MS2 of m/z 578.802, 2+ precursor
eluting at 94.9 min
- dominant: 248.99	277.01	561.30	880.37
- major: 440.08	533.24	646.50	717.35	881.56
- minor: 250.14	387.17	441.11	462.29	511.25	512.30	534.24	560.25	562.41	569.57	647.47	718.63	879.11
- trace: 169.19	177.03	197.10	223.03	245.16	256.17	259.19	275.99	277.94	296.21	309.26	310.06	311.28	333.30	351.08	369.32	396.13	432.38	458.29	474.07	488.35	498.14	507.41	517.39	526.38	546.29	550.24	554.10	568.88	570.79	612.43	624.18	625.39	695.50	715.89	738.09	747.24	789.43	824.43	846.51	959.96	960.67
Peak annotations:
y3+ 333.30
y4+ 462.29
y5+ 533.24
y6+ 646.50
y7+ 717.35
y8+ 880.37
b2+ 277.01
b3+ 440.08
b4+ 511.25
b5+ 624.18
b7+ 824.43
b2-H2O+ 259.19
a2+ 248.99
precursor-H2O++ 569.57
b3+ isotope 441.11
b4+ isotope 512.30
y6+ isotope 647.47
y8+ isotope 881.56
Ranked matches:
1. (+26.02)-SYYALAESVK 70%
Observed mass: 1155.589 Da

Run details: Sample organism: Escherichia coli. Experimental condition: material: cells. Peptides were generated by digestion with trypsin. MS instrument: LTQ Orbitrap Elite | fragmentation: CID. Fragment tolerance: 0.5 m/z.